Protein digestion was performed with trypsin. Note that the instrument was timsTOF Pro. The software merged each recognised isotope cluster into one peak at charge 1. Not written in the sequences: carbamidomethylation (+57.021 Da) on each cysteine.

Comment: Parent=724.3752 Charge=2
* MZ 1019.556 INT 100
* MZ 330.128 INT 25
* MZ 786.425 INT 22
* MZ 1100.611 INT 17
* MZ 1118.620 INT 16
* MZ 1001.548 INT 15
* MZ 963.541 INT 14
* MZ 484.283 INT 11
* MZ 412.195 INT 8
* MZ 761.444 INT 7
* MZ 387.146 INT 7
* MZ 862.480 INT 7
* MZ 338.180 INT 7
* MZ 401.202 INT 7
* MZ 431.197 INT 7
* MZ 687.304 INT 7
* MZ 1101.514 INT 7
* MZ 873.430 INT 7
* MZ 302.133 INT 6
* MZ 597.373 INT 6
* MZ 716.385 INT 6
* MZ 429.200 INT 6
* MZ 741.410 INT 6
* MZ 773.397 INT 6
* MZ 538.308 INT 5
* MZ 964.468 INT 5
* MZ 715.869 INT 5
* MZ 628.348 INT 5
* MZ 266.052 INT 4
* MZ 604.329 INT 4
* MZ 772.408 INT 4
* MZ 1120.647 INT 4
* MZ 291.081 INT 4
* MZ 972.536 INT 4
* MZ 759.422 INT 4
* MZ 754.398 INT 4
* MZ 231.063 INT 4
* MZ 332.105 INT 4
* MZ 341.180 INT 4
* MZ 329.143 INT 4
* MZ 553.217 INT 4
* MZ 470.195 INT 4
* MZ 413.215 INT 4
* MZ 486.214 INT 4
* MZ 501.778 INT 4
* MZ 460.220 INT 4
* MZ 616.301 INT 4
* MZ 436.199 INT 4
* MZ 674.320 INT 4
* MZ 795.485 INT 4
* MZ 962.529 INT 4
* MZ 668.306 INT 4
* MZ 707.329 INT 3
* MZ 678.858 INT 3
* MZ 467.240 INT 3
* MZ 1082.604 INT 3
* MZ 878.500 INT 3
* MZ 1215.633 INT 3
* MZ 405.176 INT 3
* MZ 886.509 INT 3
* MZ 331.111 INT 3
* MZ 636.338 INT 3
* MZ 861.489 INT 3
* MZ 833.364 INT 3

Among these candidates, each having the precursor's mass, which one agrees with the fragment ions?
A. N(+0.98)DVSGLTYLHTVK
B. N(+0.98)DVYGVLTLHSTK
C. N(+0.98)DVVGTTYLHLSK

Answer: C
Count the b and y ions that match: 8 for A, 3 for B and 12 for C.

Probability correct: 0.95
Marked peaks: 231.063 b2 | 302.133 a3 | 330.128 b3 | 338.180 int HLS | 401.202 a4 | 429.200 b4 | 484.283 y4 | 486.214 b5 | 597.373 y5 | 715.869 parent-NH3++ | 833.364 b8-H2O | 861.489 y7 | 962.529 y8 | 964.468 b9 | 1001.548 y9-H2O | 1019.556 y9 | 1100.611 y10-H2O | 1101.514 b10 | 1118.620 y10